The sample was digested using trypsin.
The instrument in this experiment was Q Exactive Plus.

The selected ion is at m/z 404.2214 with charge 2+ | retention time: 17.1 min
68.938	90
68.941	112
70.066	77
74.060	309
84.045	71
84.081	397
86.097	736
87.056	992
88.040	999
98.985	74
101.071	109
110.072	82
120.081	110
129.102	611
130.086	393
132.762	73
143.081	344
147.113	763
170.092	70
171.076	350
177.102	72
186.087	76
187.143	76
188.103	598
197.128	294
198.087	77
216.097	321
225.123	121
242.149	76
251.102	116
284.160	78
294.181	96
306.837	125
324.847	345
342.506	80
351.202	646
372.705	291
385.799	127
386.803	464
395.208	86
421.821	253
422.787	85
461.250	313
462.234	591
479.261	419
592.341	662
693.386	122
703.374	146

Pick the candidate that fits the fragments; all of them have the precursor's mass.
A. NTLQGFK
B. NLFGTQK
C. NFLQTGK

Chosen: A (NTLQGFK). Totals of matched b and y ions: 7 for A, 2 for B and 2 for C.

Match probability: 99%
Ion assignments: y(1)+ (147.113); y(2)+ (294.181); y(3)+ (351.202); y(4)+ (479.261); y(5)+ (592.341); y(6)+ (693.386); b(2)+ (216.097); y(1)-H2O+ (129.102); y(1)-NH3+ (130.086); y(4)-H2O+ (461.250); y(4)-NH3+ (462.234); b(2)-H2O+ (198.087); a(1)+ (87.056); a(2)+ (188.103); internal-QG (186.087); internal-LQ (242.149); T immonium (74.060); Q-NH3 immonium (84.045); K-NH3 immonium (84.081); L/I immonium (86.097); Q immonium (101.071); F immonium (120.081)